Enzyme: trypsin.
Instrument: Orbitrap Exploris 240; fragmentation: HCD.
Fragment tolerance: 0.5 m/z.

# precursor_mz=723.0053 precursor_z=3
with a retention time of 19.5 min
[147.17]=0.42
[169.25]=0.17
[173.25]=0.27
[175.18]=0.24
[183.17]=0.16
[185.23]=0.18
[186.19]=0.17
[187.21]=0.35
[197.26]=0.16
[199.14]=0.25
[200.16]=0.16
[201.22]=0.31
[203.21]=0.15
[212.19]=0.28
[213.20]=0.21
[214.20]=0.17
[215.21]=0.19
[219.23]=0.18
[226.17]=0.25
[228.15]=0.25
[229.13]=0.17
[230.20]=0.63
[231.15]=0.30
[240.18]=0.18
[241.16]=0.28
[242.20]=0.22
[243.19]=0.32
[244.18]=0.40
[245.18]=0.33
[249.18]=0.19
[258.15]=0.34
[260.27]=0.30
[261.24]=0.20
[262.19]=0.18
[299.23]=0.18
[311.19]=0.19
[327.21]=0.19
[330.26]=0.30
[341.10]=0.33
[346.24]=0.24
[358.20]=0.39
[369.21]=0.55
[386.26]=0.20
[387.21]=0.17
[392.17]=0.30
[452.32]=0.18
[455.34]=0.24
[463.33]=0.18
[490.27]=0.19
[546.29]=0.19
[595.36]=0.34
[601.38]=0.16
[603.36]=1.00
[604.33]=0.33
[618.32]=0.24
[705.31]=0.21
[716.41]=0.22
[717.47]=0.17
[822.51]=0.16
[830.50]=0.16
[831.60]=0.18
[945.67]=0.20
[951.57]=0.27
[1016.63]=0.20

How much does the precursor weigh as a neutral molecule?
That works out to 2165.994 Da: (m/z − 1.00728) × 3.

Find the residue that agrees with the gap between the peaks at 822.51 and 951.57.
Subtraction gives 129.06, which matches the residue mass of glutamate (E) (129.04).

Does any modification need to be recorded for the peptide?
No modifications to list.

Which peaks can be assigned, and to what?
175.18 is y1, 346.24 is y3, 546.29 is y5, 603.36 is y6, 716.41 is y7, 830.50 is y8, 1016.63 is y10, 201.22 is b2, 330.26 is b3, 595.36 is b5, 822.51 is b7, 951.57 is b8, 183.17 is b2-H2O, 173.25 is a2, 604.33 is y6 iso1

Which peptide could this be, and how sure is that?
  SLEHQINEAEGENIGAEGNR 99%

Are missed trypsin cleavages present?
It has none.

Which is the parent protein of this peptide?
Leucine-rich repeat-containing protein DDB_G0290503 isoform X1 (LOC102655980, A0A7M7IK94), residues 134 to 153.